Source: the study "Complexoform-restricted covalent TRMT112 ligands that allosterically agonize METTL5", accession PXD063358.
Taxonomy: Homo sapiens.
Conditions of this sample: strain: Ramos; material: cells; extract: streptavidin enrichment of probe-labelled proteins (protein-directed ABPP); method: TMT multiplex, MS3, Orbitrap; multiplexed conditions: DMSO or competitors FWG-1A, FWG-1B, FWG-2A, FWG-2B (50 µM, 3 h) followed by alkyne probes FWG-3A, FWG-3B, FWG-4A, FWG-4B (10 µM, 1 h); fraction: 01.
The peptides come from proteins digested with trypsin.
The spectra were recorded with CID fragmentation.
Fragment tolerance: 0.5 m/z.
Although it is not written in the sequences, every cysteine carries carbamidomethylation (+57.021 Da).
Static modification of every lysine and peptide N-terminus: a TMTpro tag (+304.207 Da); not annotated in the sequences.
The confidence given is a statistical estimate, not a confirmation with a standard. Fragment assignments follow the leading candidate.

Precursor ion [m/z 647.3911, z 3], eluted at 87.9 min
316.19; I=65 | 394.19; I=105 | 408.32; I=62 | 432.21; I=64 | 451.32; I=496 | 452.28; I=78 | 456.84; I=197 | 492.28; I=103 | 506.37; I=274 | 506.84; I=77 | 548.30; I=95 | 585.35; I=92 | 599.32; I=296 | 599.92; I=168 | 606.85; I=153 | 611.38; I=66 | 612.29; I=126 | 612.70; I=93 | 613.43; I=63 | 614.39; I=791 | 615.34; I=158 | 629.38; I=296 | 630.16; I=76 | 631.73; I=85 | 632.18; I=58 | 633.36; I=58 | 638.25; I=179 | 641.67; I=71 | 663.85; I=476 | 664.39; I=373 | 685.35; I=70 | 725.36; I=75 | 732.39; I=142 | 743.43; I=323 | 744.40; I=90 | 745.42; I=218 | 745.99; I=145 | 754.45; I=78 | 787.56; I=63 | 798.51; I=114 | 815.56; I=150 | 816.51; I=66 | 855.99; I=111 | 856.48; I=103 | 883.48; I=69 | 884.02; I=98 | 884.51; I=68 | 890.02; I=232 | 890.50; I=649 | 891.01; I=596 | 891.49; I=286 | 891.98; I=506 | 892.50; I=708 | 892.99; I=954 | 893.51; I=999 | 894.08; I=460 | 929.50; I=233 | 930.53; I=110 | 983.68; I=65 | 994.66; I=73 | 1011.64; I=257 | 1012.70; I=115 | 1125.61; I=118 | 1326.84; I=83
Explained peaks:
408.32 → b_4(2+)
451.32 → y_1
452.28 → y_1 iso1
456.84 → b_5(2+)
506.37 → b_6(2+)
599.32 → b_7(2+)
614.39 → y_2
615.34 → y_2 iso1
641.67 → precursor-18(3+)
663.85 → b_8(2+)
685.35 → b_3-17
725.36 → y_3-18
743.43 → y_3
744.40 → y_3 iso1
745.42 → b_9(2+)
787.56 → a_4
798.51 → b_4-17
815.56 → b_4
816.51 → b_4 iso1
929.50 → y_4
930.53 → y_4 iso1
994.66 → b_6-17
1011.64 → b_6
1012.70 → b_6 iso1
1125.61 → y_6
1326.84 → b_8
Best hit: RLQLPVWEYK, probability 99%
Modified residues: only the fixed ones
Elemental formula: C80[13C]14H148N18[15N]4O21
Calculated monoisotopic mass: 1939.1540 Da
Mass error: -1.3 ppm
Intensity explained: 37%
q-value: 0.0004
Protein: ATP-dependent RNA helicase DHX15 (DHX15, O43143)
Location: 134-143
Species: Homo sapiens
Observed mass: 1939.151 Da
Residues whose order the peaks leave open: R1-L4